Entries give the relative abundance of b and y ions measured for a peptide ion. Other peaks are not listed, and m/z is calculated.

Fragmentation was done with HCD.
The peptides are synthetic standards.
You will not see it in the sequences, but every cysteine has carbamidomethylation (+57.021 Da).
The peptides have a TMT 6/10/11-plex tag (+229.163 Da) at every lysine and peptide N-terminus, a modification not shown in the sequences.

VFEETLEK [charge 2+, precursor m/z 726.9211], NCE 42
<peaks>
329.24: 999 [b1+]
376.28: 819 [y1+]
476.31: 330 [b2+]
505.32: 430 [y2+]
605.35: 420 [b3+]
618.40: 260 [y3+]
719.45: 180 [y4+]
734.39: 350 [b4+]
835.44: 250 [b5+]
848.49: 100 [y5+]
948.52: 80 [b6+]
977.54: 70 [y6+]
1077.57: 70 [b7+]
1124.60: 110 [y7+]
</peaks>

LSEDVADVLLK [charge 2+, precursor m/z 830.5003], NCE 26
<peaks>
343.25: 400 [b1+]
376.28: 599 [y1+]
489.36: 400 [y2+]
559.33: 200 [b3+]
602.44: 200 [y3+]
674.36: 999 [b4+]
701.51: 799 [y4+]
773.42: 200 [b5+]
816.54: 200 [y5+]
887.58: 200 [y6+]
959.49: 799 [b7+]
986.64: 599 [y7+]
1058.56: 200 [b8+]
1171.64: 200 [b9+]
1284.72: 200 [b10+]
1317.75: 400 [y10+]
</peaks>

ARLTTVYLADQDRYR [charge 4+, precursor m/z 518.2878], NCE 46
<peaks>
175.12: 849 [y1+]
229.16: 410 [b2++]
247.65: 979 [y3++]
285.70: 20 [b3++]
301.21: 270 [b1+]
305.16: 80 [y4++]
336.22: 80 [b4++]
338.18: 699 [y2+]
369.19: 999 [y5++]
386.75: 619 [b5++]
426.70: 80 [y6++]
436.28: 809 [b6++]
457.31: 50 [b2+]
462.22: 180 [y7++]
494.28: 180 [y3+]
517.81: 669 [b7++]
518.76: 210 [y8++]
574.36: 150 [b8++]
578.32: 10 [b13+++]
600.29: 240 [y9++]
609.87: 30 [b9++]
649.83: 60 [y10++]
667.39: 60 [b10++]
671.44: 20 [b4+]
700.35: 40 [y11++]
750.88: 30 [y12++]
772.49: 110 [b5+]
871.56: 170 [b6+]
923.43: 20 [y7+]
1034.62: 90 [b7+]
</peaks>

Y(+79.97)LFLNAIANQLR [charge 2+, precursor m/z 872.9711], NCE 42
<peaks>
175.12: 729 [y1+]
288.20: 180 [y2+]
393.24: 120 [y7++]
416.26: 160 [y3+]
473.20: 999 [b1+]
530.30: 150 [y4+]
586.28: 490 [b2+]
601.34: 270 [y5+]
714.43: 140 [y6+]
733.35: 759 [b3+]
785.46: 180 [y7+]
846.44: 300 [b4+]
899.51: 250 [y8+]
960.48: 420 [b5+]
1012.59: 170 [y9+]
1031.52: 360 [b6+]
1144.60: 60 [b7+]
1159.66: 190 [y10+]
1215.64: 30 [b8+]
1272.74: 160 [y11+]
</peaks>

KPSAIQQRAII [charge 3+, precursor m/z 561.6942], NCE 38
<peaks>
132.10: 85 [y1+]
245.19: 74 [y2+]
294.22: 999 [b1++]
342.74: 53 [b2++]
386.26: 159 [b3++]
421.27: 42 [y7++]
421.78: 393 [b4++]
472.32: 42 [y4+]
478.32: 542 [b5++]
542.35: 553 [b6++]
548.83: 64 [y10++]
587.43: 276 [b1+]
600.38: 96 [y5+]
606.38: 213 [b7++]
684.43: 32 [b8++]
719.95: 53 [b9++]
728.44: 223 [y6+]
841.53: 117 [y7+]
912.56: 117 [y8+]
955.63: 32 [b5+]
999.59: 85 [y9+]
1096.65: 839 [y10+]
</peaks>

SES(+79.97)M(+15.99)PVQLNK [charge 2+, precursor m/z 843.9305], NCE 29
<peaks>
317.20: 280 [b1+]
376.28: 589 [y1+]
446.24: 659 [b2+]
490.32: 539 [y2+]
603.40: 420 [y3+]
613.24: 70 [b3+]
731.46: 450 [y4+]
760.28: 60 [b4+]
830.53: 70 [y5+]
927.58: 999 [y6+]
956.40: 40 [b6+]
1074.62: 160 [y7+]
1084.46: 30 [b7+]
1311.59: 30 [b9+]
</peaks>

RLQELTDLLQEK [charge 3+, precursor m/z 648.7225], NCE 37
<peaks>
317.19: 10 [y3++]
376.28: 220 [y1+]
378.73: 70 [b4++]
386.27: 10 [b1+]
435.27: 30 [b5++]
485.80: 30 [b6++]
505.32: 230 [y2+]
543.31: 999 [b7++]
599.85: 260 [b8++]
633.38: 340 [y3+]
656.40: 90 [b9++]
720.42: 50 [b10++]
746.46: 140 [y4+]
756.46: 30 [b4+]
859.55: 80 [y5+]
869.54: 20 [b5+]
974.57: 20 [y6+]
1075.62: 20 [y7+]
1085.62: 130 [b7+]
1198.70: 60 [b8+]
1311.78: 20 [b9+]
</peaks>

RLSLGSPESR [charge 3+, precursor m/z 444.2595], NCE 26
<peaks>
175.12: 100 [y1+]
193.64: 40 [b1++]
244.63: 130 [y4++]
250.18: 10 [b2++]
262.15: 759 [y2+]
288.14: 10 [y5++]
293.70: 40 [b3++]
350.24: 20 [b4++]
378.75: 30 [b5++]
391.19: 20 [y3+]
422.27: 150 [b6++]
470.79: 20 [b7++]
488.25: 140 [y4+]
535.31: 999 [b8++]
575.28: 30 [y5+]
578.83: 110 [b9++]
632.30: 150 [y6+]
745.38: 20 [y7+]
832.42: 10 [y8+]
843.52: 30 [b6+]
945.50: 10 [y9+]
</peaks>

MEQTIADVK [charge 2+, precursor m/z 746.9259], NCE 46
<peaks>
361.21: 829 [b1+]
376.28: 629 [y1+]
475.34: 859 [y2+]
490.25: 999 [b2+]
618.31: 919 [b3+]
661.41: 190 [y4+]
719.36: 599 [b4+]
774.49: 100 [y5+]
832.44: 160 [b5+]
903.48: 90 [b6+]
1018.51: 230 [b7+]
</peaks>

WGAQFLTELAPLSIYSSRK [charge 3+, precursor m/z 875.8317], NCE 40
<peaks>
266.69: 10 [y2++]
353.72: 10 [y4++]
376.28: 230 [y1+]
416.25: 200 [b1+]
435.26: 20 [y5++]
473.27: 190 [b2+]
491.80: 20 [y6++]
532.38: 20 [y2+]
535.31: 40 [y7++]
544.31: 340 [b3+]
591.86: 10 [y8++]
619.41: 30 [y3+]
640.38: 360 [y9++]
672.37: 999 [b4+]
675.90: 130 [y10++]
706.44: 70 [y4+]
732.44: 50 [y11++]
796.96: 20 [y12++]
819.44: 779 [b5+]
847.49: 40 [y13++]
869.50: 150 [y5+]
904.03: 20 [y14++]
932.52: 290 [b6+]
977.56: 20 [y15++]
982.59: 90 [y6+]
1033.57: 170 [b7+]
1069.62: 200 [y7+]
1105.62: 40 [y18++]
1162.61: 360 [b8+]
1182.70: 90 [y8+]
1275.69: 130 [b9+]
1279.76: 779 [y9+]
1346.73: 90 [b10+]
1350.79: 250 [y10+]
1463.88: 110 [y11+]
1592.92: 60 [y12+]
1693.97: 80 [y13+]
1807.05: 30 [y14+]
1954.12: 10 [y15+]
</peaks>

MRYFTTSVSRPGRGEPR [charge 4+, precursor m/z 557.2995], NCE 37
<peaks>
175.12: 210 [y1+]
259.16: 97 [b2++]
272.17: 999 [y2+]
384.71: 48 [y7++]
458.24: 48 [y4+]
464.75: 16 [b5++]
486.93: 81 [b10+++]
538.29: 64 [b12+++]
558.79: 81 [b7++]
590.32: 48 [b13+++]
599.33: 32 [y11++]
608.32: 48 [b8++]
609.33: 64 [b14+++]
622.66: 16 [y16+++]
649.85: 32 [y12++]
651.84: 32 [b9++]
652.34: 548 [b15+++]
671.36: 32 [y6+]
684.69: 145 [b16+++]
700.37: 48 [y13++]
768.41: 32 [y7+]
</peaks>